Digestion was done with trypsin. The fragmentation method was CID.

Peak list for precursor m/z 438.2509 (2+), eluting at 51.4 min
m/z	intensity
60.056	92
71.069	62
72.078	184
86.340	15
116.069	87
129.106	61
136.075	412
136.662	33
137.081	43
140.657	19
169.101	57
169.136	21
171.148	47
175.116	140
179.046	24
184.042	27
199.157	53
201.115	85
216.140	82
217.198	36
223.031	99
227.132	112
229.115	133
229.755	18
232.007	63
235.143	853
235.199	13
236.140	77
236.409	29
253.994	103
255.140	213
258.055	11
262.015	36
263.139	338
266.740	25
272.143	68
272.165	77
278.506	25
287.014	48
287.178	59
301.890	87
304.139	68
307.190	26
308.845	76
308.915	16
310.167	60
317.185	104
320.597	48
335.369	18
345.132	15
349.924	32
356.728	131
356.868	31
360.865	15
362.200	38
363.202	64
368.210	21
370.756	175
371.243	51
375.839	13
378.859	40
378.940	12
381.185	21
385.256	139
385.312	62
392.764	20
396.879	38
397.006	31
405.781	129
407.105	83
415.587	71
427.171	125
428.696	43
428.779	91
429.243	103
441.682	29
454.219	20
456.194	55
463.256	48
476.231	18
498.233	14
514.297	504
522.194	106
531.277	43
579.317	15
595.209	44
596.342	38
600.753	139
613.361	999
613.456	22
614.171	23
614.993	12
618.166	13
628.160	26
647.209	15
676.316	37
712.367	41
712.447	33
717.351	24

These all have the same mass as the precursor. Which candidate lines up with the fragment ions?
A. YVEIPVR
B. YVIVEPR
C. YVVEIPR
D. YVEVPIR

(C)
Matches among the b and y ions: 7 for A, 6 for B, 9 for C and 7 for D.

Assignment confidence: 95%
Interpreted peaks:
V immonium 72.078
Y immonium 136.075
y1 175.116
a2 235.143
b2 263.139
y5 2+ 307.190
y6 2+ 356.728
b3 362.200
y3 385.256
prec-H2O 2+ 429.243
y4 514.297
y5-NH3 596.342
y5 613.361
y6 712.447